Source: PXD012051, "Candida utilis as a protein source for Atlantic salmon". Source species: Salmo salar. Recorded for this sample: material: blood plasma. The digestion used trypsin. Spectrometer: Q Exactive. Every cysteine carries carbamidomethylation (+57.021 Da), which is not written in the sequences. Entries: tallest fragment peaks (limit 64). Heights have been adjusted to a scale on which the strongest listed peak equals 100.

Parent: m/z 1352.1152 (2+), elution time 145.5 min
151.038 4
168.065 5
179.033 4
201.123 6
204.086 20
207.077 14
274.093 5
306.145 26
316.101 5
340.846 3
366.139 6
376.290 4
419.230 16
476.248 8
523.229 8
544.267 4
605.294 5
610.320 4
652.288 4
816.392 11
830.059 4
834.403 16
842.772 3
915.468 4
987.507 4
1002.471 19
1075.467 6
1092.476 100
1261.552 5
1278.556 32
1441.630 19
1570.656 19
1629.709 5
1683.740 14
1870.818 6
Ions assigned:
523.229: y4+
1092.476: y9+
1278.556: y10+
1441.630: y11+
1570.656: y12+
1683.740: y13+
207.077: b1+
306.145: b2+
419.230: b3+
476.248: b4+
605.294: b5+
834.403: b7+
816.392: b7-H2O+
1002.471: b8-H2O+
Best hit: (carb)-YVLGEQTWIEYWPSQQECTSR [good, 90%]
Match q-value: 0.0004 | Stretches of unproven order: Q6-T7, P13-E17, C18-R21